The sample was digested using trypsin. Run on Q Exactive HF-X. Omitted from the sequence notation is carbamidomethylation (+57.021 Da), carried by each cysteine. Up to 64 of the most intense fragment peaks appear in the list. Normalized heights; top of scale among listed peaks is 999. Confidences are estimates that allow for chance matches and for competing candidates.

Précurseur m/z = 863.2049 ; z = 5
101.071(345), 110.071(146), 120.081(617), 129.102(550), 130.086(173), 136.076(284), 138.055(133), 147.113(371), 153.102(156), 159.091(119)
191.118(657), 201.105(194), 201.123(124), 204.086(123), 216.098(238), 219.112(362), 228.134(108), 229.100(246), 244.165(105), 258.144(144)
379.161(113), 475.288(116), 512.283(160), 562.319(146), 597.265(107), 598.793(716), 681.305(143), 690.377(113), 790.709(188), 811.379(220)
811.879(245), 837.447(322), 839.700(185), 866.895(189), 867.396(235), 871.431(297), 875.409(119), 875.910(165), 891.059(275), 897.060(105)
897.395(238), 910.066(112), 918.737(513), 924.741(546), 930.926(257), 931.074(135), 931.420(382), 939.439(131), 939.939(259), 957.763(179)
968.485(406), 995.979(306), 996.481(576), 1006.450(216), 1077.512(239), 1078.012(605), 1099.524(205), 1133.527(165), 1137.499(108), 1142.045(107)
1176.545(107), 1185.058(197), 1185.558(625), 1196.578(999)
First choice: GMWAHSFDLESTREENFHVNEATTVQVPMMFQSNTIK - fairly confident
Modified residues: none
Elemental formula: C188H283N51O60S3
Calculated monoisotopic mass: 4310.9823 Da
Precursor mass error: +1.3 ppm
Intensity explained: 37%
Order taken from the database: G1-V19, N20-E21, A22-T23, T24-Q26, N34-I36
Assignments: imm. Q (101.071), imm. H (110.071), imm. F (120.081), y1-H2O (129.102), y1-NH3 (130.086), y1 (147.113), imm. W (159.091), y4 (475.288), y5 (562.319), y10²⁺ (598.793), y6 (690.377), y7 (837.447), b21³⁺ (839.700), b23³⁺ (897.060), b23³⁺ 13C (897.395), y8 (968.485), b26³⁺ (1006.450), y9 (1099.524), b19²⁺ (1137.499), y10 (1196.578)